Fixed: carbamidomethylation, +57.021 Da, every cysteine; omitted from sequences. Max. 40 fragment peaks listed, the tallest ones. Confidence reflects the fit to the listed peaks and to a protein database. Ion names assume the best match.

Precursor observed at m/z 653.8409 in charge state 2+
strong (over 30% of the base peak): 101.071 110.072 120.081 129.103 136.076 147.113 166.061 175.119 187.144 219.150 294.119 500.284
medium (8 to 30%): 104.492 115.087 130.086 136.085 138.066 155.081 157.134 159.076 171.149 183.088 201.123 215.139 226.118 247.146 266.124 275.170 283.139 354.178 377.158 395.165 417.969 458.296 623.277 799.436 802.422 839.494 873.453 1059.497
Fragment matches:
m/z 147.113: y_1
m/z 275.170: y_3
m/z 500.284: y_5
m/z 799.436: y_8
m/z 166.061: b_1
m/z 294.119: b_2
m/z 395.165: b_3
m/z 623.277: b_5
m/z 129.103: y_1-H2O
m/z 130.086: y_1-NH3
m/z 201.123: y_2-NH3
m/z 377.158: b_3-H2O
m/z 138.066: a_1
m/z 266.124: a_2
m/z 283.139: internal PQG
m/z 354.178: internal PQGA
m/z 101.071: immonium Q
m/z 110.072: immonium H
Peptide candidates:
* (fo)-HQTLDALPQGAK (prob. 0.90)
Formula: C56H91N17O19
Error: -0.4 ppm
Cleavages seen: 8 of 11
Taxon: Bordetella bronchiseptica
Observed mass: 1305.667 Da

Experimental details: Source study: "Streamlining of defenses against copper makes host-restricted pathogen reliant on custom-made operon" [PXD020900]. organism=Bordetella bronchiseptica. Recorded for this sample: material: cells; medium: Stainer-Scholte medium. Cleaved with trypsin. Data acquired on Q Exactive.